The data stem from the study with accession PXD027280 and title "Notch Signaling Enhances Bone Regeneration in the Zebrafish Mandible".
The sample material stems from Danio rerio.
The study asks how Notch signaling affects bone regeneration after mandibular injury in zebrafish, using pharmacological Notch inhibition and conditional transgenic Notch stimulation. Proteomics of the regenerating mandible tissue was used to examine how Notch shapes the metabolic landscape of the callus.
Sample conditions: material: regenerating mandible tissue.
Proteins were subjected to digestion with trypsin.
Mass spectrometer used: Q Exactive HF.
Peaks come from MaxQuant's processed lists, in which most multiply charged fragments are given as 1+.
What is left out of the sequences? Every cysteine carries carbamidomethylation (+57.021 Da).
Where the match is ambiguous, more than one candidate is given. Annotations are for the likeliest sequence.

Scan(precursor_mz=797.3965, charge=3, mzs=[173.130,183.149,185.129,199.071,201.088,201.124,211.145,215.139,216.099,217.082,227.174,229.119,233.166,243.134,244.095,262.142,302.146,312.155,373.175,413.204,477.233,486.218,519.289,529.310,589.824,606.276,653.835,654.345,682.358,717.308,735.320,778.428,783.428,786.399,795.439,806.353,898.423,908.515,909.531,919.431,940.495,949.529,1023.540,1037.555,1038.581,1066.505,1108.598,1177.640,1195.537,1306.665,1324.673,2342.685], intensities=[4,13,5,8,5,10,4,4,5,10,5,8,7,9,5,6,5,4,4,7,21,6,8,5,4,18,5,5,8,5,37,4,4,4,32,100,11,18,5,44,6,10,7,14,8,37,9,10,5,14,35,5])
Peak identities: y2+ 262.142, y4+ 477.233, y5+ 606.276, y6+ 735.320, y7+ 806.353, y8+ 919.431, y9+ 1066.505, y10+ 1195.537, b6+ 682.358, b7+ 795.439, b8+ 908.515, b9+ 1037.555, b10+ 1108.598, b12+ 1324.673, y3-NH3+ 373.175, y6-H2O+ 717.308, b11-H2O+ 1177.640, b12-H2O+ 1306.665, internal PL-CO 183.149, internal LA 185.129, internal SE-H2O 199.071, internal EA 201.088, internal PL 211.145, internal LE-CO 215.139, internal SQ 216.099, internal SE 217.082, internal LL 227.174, internal LE 243.134
Best hit: WPSTPLLLEASEFLAEESQDK
Confidence in the match: 99%
Modifications: none; Elemental formula: C108H164N24O37; Monoisotopic mass: 2389.1689 Da; Precursor mass error: -0.5 ppm; From protein: UDP-glucose ceramide glucosyltransferase-like 1 (uggt1, A0A8M9QEQ5); Location: 49-69; Observed mass: 2389.168 Da; Residues the ladder does not order: W1-L6, S18-Q19, D20-K21